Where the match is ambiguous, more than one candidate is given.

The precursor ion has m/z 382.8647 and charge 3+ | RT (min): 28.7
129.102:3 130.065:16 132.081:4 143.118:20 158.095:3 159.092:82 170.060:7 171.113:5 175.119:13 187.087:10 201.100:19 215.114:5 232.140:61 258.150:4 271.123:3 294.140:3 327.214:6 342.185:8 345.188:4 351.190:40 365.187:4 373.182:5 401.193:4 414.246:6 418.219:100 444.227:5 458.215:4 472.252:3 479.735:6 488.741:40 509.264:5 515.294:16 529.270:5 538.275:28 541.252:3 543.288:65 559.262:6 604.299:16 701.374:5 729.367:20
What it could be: {"AVRSEWWGR": "99%"}
PTMs: none; Elemental formula: C52H75N17O13; Calculated monoisotopic mass: 1145.5730 Da; Backbone bonds with an ion: 8 of 8; Residues whose order the peaks leave open: none
Assignments: 143.12 = a2, 158.10 = y1-NH3, 159.09 = imm W, 171.11 = b2, 175.12 = y1, 201.10 = y3-NH3(2+), 215.11 = y2-NH3, 232.14 = y2, 294.14 = y4-NH3(2+), 327.21 = b3, 365.19 = b6(2+), 373.18 = internal-RSE, 401.19 = y3-NH3, 414.25 = b4, 418.22 = y3, 472.25 = internal-VRSE, 479.74 = y7-H2O(2+), 488.74 = y7(2+), 515.29 = a5, 529.27 = y8-H2O(2+), 538.28 = y8(2+), 543.29 = b5, 559.26 = internal-RSEW, 604.30 = y4, 701.37 = a6, 729.37 = b6

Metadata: Recorded for this sample: run type: standard. Fragmentation type: HCD. These are synthetic peptides, not a digest.